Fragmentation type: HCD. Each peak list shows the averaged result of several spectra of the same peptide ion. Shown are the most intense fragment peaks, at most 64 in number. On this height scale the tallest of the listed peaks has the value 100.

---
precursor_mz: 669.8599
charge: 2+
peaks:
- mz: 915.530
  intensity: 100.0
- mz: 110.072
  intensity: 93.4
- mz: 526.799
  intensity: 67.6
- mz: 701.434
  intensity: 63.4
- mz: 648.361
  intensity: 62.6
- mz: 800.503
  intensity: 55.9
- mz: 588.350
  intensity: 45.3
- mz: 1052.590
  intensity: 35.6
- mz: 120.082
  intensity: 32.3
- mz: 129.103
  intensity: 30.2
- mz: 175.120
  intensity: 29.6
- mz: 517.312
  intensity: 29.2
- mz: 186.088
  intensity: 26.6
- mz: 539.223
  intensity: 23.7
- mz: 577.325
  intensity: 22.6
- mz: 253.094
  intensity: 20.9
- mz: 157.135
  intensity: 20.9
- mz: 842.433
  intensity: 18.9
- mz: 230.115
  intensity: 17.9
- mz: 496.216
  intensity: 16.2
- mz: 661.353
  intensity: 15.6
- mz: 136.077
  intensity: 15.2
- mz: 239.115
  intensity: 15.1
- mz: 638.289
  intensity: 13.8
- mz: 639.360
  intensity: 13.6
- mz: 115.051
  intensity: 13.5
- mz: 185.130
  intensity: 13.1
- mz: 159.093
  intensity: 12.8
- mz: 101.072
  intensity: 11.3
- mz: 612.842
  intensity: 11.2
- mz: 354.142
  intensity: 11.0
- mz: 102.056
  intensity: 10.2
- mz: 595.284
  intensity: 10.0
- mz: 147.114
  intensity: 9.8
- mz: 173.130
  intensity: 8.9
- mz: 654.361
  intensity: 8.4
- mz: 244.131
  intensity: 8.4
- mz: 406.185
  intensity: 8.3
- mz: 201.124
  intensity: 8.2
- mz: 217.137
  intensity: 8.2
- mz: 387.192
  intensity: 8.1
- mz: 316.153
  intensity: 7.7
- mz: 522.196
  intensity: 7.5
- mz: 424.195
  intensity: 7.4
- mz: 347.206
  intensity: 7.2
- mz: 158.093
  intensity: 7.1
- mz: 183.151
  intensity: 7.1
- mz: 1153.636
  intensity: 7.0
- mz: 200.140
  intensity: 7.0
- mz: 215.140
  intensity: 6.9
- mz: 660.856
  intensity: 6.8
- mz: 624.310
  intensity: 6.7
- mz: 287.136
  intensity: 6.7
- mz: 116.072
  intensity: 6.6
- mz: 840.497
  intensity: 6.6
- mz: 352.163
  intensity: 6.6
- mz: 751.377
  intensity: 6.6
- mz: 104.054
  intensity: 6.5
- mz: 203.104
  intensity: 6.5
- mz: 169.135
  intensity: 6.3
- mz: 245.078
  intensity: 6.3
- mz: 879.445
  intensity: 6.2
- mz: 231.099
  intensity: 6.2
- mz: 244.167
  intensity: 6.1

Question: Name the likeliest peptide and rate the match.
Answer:
#1 [+43.0058]-AATHDVLAGLTAR | 0.99

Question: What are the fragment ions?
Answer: {"915.53": "y9", "110.07": "immonium H", "526.80": "y10++", "701.43": "y7", "800.50": "y8", "588.35": "y6", "1052.59": "y10", "175.12": "y1", "517.31": "y5", "186.09": "b2", "539.22": "b5", "577.33": "y11++", "253.09": "HD internal", "157.14": "LA-CO internal", "661.35": "prec-NH3++", "239.12": "TH internal", "638.29": "b6", "115.05": "b1", "185.13": "LA internal", "612.84": "y12++", "354.14": "THD internal", "406.19": "b4-H2O", "424.20": "b4", "347.21": "y3", "158.09": "a2", "1153.64": "y11", "215.14": "LT internal", "660.86": "prec-H2O++", "287.14": "b3", "352.16": "HDV internal", "751.38": "b7", "879.45": "b9"}